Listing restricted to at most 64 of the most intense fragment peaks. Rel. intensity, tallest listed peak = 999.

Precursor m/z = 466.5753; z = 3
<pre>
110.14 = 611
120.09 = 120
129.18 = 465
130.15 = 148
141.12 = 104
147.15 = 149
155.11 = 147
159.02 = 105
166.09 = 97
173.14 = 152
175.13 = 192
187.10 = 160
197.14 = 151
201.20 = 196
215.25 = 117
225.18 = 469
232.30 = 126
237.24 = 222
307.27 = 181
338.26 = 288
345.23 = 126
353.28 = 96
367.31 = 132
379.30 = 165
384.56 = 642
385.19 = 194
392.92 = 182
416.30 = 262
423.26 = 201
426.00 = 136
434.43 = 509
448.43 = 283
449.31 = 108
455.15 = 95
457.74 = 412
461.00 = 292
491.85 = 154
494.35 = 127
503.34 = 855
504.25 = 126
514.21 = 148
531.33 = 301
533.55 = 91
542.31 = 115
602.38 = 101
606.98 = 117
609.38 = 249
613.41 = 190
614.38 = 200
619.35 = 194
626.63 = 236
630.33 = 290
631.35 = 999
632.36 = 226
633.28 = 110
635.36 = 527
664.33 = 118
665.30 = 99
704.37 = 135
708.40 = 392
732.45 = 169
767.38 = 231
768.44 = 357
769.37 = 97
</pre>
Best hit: KGETDVHQSALGR
Posterior probability: 99%
Modifications: none; Chemical formula: C57H96N20O21; Calculated monoisotopic mass: 1396.7059 Da; Share of listed intensity explained: 49%; Backbone bonds with an ion: 11 of 12; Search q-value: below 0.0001; Measured neutral mass: 1396.704 Da
Labelled peaks: 175.13 y1, 232.30 y2, 345.23 y3, 416.30 y4, 503.34 y5, 631.35 y6, 768.44 y7, 434.43 y8(2+), 542.31 y10(2+), 606.98 y11(2+), 635.36 y12(2+), 531.33 b5, 630.33 b6, 767.38 b7, 448.43 b8(2+), 514.21 b5-NH3, 384.56 b7(2+) or y7(2+), 491.85 y9(2+) or b9(2+), 110.14 immonium H, 504.25 y5 iso1, 632.36 y6 iso1, 769.37 y7 iso1

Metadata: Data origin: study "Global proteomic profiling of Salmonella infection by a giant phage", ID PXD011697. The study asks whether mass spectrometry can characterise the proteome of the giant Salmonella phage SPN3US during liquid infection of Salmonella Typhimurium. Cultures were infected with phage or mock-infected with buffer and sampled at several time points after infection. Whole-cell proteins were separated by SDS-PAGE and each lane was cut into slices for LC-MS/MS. Recorded for this sample: organism: Salmonella enterica serovar Typhimurium; material: cells; medium: M9CA medium with glucose. Proteins were digested with trypsin. The data come from Orbitrap Fusion Lumos. Fragment m/z values are accurate only to about 0.5.